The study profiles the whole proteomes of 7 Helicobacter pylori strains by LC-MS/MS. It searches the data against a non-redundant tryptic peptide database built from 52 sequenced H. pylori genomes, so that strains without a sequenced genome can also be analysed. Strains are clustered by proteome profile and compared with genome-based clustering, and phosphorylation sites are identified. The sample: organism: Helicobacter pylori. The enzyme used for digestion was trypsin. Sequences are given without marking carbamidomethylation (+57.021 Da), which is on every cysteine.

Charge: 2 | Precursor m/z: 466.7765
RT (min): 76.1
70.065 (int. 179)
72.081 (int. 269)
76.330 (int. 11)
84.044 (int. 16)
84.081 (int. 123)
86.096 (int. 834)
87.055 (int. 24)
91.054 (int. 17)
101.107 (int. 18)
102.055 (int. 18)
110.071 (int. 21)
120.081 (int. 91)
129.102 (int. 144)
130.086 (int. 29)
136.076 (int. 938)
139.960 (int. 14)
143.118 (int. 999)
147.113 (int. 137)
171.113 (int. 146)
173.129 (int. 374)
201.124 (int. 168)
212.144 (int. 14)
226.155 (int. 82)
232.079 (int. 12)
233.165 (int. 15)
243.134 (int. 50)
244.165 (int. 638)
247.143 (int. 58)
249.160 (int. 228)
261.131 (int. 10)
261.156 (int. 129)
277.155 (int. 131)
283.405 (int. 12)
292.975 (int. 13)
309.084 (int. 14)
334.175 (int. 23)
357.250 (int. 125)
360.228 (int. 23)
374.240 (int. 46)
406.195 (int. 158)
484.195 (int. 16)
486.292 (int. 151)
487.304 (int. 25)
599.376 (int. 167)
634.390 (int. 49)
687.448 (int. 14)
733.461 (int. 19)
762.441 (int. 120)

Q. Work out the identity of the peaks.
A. 147.113 is y1, 244.165 is y2, 357.250 is y3, 486.292 is y4, 599.376 is y5, 762.441 is y6, 171.113 is b2, 334.175 is b3, 129.102 is y1-H2O, 130.086 is y1-NH3, 226.155 is y2-H2O, 143.118 is a2, 243.134 is int(IE), 249.160 is int(LY-CO), 277.155 is int(LY), 406.195 is int(YIE), 70.065 is imm P, 84.044 is imm E-H2O, 84.081 is imm K-NH3, 86.096 is imm L/I, 101.107 is imm K, 102.055 is imm E, 136.076 is imm Y

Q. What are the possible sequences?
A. GLYIELPK
Conf.: very high
Could also be: none

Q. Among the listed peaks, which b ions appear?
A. b2 and b3.

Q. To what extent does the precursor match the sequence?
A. Calculated m/z: 466.7762; error: +0.6 ppm.

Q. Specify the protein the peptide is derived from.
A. DUF342 domain-containing protein (RGC63_06820, A0AAW9KQ98, Helicobacter pylori), residues 237 to 244 (not unique: other genes encoding it, 36).

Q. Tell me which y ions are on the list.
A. y1, y2, y3, y4, y5 and y6.